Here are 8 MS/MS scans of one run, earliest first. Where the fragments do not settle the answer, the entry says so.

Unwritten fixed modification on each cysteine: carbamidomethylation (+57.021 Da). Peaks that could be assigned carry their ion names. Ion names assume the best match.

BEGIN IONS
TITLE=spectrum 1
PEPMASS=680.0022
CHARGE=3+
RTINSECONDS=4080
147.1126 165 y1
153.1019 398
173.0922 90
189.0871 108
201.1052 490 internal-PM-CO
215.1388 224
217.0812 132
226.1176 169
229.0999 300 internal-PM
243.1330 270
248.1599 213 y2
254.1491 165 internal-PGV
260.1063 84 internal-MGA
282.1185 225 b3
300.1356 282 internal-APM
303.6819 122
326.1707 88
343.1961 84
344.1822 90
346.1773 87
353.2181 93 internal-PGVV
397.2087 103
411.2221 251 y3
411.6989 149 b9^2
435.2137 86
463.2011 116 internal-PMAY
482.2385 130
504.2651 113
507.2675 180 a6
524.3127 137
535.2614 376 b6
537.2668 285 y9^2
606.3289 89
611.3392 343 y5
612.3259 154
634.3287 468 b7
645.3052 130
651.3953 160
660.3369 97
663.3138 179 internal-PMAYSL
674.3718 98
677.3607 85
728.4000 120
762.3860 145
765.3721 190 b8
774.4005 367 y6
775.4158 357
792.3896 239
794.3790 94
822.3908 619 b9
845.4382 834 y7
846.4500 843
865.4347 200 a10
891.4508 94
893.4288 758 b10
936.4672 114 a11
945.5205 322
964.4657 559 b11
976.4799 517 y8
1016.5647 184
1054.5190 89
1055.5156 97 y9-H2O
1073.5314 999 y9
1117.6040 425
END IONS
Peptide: SGHPGVVMGAAPMAYSLYTK via the M+1 peak (confidence 90%)
Calculated monoisotopic mass: 2035.9860 Da; Intensity explained: 61%

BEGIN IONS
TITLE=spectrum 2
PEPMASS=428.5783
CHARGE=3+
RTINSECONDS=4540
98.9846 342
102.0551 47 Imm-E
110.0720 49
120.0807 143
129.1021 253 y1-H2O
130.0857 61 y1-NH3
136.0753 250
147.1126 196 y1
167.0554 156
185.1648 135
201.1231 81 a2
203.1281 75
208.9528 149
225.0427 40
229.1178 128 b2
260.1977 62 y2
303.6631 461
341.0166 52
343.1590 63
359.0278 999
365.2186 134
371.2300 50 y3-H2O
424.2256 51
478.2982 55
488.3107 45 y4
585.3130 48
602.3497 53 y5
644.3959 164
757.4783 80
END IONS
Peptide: LDLPSGVNVEIK (confidence 90%)
Calculated monoisotopic mass: 1282.7133 Da; Intensity explained: 22%

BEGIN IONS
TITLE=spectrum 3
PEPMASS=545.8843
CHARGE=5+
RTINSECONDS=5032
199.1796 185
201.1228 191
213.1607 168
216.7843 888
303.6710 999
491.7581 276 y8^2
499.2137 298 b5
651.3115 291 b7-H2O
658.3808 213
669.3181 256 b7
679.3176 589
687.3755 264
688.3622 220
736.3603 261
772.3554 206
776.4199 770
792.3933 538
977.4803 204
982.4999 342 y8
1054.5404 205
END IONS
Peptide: TPNGELGVLANHENLIAPLEVHEMK (confidence 60%)

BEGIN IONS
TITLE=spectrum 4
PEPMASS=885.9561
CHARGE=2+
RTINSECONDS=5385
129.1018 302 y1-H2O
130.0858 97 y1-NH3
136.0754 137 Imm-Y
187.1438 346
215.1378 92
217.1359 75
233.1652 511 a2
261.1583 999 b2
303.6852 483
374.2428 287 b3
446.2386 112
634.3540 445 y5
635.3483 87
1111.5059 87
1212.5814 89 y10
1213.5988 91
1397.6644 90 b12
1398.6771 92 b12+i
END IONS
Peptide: FLIANTTDFNPYINK (confidence 90%)
Calculated monoisotopic mass: 1769.8988 Da; Intensity explained: 69%

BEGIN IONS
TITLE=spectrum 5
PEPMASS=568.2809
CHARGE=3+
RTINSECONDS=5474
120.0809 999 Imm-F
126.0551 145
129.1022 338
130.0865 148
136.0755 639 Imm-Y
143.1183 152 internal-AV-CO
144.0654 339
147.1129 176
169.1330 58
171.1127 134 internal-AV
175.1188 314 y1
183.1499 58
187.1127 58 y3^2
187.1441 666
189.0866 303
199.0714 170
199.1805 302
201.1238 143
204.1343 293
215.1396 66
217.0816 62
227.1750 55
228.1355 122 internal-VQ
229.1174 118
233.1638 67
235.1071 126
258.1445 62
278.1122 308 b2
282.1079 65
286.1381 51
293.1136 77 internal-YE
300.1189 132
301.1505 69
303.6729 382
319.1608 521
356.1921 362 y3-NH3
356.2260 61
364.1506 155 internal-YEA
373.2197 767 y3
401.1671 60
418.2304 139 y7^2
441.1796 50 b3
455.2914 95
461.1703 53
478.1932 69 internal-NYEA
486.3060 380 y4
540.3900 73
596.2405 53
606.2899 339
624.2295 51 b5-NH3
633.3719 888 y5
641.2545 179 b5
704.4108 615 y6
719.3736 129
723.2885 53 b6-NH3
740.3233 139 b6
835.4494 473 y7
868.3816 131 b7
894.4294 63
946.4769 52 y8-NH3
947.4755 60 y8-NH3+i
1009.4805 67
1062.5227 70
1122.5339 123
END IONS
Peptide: YNYEAVQMAFLPTR (confidence 99%)
Calculated monoisotopic mass: 1701.8185 Da; Intensity explained: 55%

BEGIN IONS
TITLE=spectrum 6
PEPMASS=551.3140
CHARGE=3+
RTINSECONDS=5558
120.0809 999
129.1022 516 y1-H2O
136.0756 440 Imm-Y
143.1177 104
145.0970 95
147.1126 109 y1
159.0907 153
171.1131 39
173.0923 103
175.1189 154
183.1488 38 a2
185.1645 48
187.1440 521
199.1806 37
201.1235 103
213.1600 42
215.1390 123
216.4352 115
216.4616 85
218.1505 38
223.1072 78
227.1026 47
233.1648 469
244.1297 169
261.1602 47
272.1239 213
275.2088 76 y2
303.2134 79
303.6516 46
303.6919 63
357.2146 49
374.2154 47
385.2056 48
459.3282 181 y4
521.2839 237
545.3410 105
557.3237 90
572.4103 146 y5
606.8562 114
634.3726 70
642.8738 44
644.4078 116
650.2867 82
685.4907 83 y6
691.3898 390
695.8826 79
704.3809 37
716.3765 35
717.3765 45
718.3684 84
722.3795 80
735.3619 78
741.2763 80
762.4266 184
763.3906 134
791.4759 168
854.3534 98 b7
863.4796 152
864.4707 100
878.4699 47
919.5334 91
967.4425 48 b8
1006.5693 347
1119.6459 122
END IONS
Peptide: LPSYYDDLLIAIKK (confidence 90%)
Calculated monoisotopic mass: 1650.9233 Da; Intensity explained: 19%

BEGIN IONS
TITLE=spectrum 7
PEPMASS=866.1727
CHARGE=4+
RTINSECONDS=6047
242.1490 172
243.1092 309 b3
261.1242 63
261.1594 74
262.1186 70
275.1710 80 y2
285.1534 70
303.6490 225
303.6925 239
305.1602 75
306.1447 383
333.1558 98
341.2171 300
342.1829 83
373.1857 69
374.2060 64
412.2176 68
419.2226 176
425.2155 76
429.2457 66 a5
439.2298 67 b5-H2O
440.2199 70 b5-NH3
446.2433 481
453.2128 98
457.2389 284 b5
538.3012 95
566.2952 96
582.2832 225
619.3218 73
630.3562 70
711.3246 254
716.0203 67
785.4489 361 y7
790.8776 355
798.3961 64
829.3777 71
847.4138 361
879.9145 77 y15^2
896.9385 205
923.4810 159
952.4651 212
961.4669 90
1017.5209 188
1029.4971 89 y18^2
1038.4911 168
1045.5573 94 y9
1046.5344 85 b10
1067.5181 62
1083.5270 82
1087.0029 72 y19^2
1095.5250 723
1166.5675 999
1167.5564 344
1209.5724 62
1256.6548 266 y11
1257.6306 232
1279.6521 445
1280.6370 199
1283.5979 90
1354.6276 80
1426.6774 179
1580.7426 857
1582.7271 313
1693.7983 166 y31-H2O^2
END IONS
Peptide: GGQLTPIMFTGSVDGEIDYSHPNPYPVSLNKQ (confidence 90%)
Calculated monoisotopic mass: 3460.6609 Da; Intensity explained: 17%
Apparently also in the isolation window: TGFFLAGDLVEYGNTK [z=2] - b3 306.1447, y4 419.2226, b4 453.2128, b5 566.2952, y5 582.2832, y6 711.3246, y8 923.4810, y10 1095.5250, y11 1166.5675, y12 1279.6521

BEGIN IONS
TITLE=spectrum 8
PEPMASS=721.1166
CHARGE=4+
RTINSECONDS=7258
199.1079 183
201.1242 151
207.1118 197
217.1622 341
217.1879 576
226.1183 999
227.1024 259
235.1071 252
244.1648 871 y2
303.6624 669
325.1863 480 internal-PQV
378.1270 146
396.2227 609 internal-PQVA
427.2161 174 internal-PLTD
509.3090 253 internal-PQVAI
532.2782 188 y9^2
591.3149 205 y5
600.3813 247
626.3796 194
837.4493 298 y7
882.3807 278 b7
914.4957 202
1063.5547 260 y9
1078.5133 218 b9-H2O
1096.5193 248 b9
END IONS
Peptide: YPLTDYELTPQVAIVDPEFVM[Oxidation]TVPK (confidence 90%)
Calculated monoisotopic mass: 2880.4507 Da; Intensity explained: 48%

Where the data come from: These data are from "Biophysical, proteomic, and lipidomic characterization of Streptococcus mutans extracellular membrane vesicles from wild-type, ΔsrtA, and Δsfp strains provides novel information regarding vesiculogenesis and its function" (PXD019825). Sample species: Streptococcus mutans serotype C. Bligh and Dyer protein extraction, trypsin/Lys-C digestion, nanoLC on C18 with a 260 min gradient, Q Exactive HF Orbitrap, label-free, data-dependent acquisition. Recorded for this sample: material: cytoplasmic membrane; medium: Terleckyj defined medium; genotype: wild type. Digest: trypsin. For these measurements the instrument was Q Exactive HF.